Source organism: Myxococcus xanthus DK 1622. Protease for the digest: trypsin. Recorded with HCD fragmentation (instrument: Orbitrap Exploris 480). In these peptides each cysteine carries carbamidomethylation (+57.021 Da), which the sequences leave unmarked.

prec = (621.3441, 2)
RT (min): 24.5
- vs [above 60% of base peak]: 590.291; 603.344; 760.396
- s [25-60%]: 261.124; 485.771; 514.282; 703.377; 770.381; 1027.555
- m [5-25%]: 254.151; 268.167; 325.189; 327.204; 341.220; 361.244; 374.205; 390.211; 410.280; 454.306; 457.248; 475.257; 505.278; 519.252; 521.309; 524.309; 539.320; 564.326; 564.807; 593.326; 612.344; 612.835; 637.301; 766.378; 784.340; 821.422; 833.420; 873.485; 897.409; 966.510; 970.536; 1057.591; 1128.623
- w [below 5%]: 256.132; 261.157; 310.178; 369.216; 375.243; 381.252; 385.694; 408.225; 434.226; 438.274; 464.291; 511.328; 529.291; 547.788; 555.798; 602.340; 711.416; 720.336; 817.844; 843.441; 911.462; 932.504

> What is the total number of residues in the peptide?
It has 13 residues.

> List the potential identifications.
LTGPLGLAEGGTR
Confidence in the match: high, 99%
Alternatives: n/a

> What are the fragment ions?
254.151 b3-H2O
256.132 internal TGP
268.167 internal GPL
325.189 internal GPLG
341.220 a4
369.216 b4
381.252 internal PLGL
390.211 y4
464.291 b5-H2O
485.771 y10++
505.278 y11-H2O++
511.328 a6
514.282 y11++
519.252 y5
521.309 b6-H2O
539.320 b6
555.798 y12-H2O++
564.807 y12++
590.291 y6
612.344 p-H2O++
612.835 p-NH3++
703.377 y7
760.396 y8
873.485 y9
970.536 y10
1027.555 y11

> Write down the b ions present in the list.
b4 and b6.

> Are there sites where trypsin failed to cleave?
The peptide contains none.